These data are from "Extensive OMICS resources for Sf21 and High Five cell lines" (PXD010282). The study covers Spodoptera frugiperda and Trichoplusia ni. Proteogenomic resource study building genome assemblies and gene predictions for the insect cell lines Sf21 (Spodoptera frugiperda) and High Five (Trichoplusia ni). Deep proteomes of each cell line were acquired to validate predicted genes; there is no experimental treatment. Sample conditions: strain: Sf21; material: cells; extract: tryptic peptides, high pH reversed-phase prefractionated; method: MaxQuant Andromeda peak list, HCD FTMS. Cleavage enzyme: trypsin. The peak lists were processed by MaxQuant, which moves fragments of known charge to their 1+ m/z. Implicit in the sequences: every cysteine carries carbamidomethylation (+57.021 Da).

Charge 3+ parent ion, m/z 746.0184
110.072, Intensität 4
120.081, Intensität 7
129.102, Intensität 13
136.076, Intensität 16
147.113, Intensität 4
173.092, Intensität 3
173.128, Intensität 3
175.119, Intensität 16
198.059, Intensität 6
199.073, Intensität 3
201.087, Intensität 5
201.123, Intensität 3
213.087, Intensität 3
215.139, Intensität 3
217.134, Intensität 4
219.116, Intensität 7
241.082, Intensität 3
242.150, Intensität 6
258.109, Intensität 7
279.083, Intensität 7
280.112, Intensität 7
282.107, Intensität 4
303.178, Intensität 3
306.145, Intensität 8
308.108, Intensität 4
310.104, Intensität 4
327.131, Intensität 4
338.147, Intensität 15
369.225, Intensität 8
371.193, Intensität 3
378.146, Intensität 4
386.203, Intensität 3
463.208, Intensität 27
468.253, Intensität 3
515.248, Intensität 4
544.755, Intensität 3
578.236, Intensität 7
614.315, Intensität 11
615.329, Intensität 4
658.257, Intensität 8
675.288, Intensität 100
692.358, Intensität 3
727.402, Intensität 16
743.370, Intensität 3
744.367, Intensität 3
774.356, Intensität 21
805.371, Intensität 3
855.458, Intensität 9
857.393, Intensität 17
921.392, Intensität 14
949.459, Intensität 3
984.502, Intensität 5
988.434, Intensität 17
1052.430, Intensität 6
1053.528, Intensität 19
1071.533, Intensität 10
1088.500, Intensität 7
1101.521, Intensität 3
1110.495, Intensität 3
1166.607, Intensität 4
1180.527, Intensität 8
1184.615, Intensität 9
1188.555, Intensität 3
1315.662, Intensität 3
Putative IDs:
1. KQEEVLQESLMM[Oxidation]VPDCQR (confidence 99%)
Molecular formula: C91H154N26O33S3 | Calculated mass: 2235.0334 Da | Cleavages seen: 15 of 17 | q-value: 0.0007 | Precursor neutral mass: 2235.033 Da
Annotated peaks: {"y1": 175.119, "y2": 303.178, "y3": 463.208, "y4": 578.236, "y5": 675.288, "y5²⁺": 338.147, "y6": 774.356, "y7": 921.392, "y8": 1052.430, "b3": 386.203, "b4": 515.248, "b5": 614.315, "b6": 727.402, "b7": 855.458, "b8": 984.502, "b9": 1071.533, "b10": 1184.615, "b11": 1315.662, "y5-NH3": 658.257, "y7-CH4SO": 857.393, "y8-CH4SO": 988.434, "y9-CH4SO": 1101.521, "y10-CH4SO": 1188.555, "b2-H2O²⁺": 120.081, "b9-H2O": 1053.528, "b10-H2O": 1166.607, "internal SL-CO": 173.128, "internal SL": 201.123, "internal PD": 213.087, "internal LQ": 242.150, "internal QE": 258.109, "internal MM[Oxidation]": 279.083, "internal LQE": 371.193}